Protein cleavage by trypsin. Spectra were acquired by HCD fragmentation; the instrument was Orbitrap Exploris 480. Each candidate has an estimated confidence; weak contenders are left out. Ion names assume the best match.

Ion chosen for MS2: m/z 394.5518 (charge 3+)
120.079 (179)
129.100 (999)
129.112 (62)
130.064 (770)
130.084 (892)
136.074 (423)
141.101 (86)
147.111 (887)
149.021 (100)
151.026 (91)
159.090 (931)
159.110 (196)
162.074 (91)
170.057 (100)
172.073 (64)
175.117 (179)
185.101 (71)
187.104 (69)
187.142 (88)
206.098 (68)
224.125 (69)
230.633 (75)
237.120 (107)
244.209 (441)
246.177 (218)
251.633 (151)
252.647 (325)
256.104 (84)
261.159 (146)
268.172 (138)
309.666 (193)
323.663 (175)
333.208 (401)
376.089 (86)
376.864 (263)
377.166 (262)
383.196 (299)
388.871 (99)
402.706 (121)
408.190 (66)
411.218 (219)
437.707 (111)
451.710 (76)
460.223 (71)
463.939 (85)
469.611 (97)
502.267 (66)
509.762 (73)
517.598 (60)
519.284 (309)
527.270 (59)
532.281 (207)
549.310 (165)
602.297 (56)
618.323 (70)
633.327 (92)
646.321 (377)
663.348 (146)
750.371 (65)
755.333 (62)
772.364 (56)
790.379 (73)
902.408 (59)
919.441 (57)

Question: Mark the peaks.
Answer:
129.100 y1-H2O
129.112 imm R
130.084 y1-NH3
136.074 imm Y
147.111 y1
159.090 imm W
159.110 internal-SV-CO
187.104 internal-SV
246.177 y2
251.633 y4-NH3++
268.172 b2-NH3
323.663 b5-NH3++
333.208 y3
388.871 p-NH3+++
519.284 y4
527.270 y8++
532.281 b4-NH3
549.310 b4
633.327 y5
646.321 b5-NH3
663.348 b5

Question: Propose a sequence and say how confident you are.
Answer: KRTYNWSVK, confident, 99%

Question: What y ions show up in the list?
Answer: y1, y2, y3, y4, y5 and y8.

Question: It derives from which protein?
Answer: Large ribosomal subunit protein eL37z (RPL37A, Q8LFH7), residues 44 to 52 (shared; other genes: 3).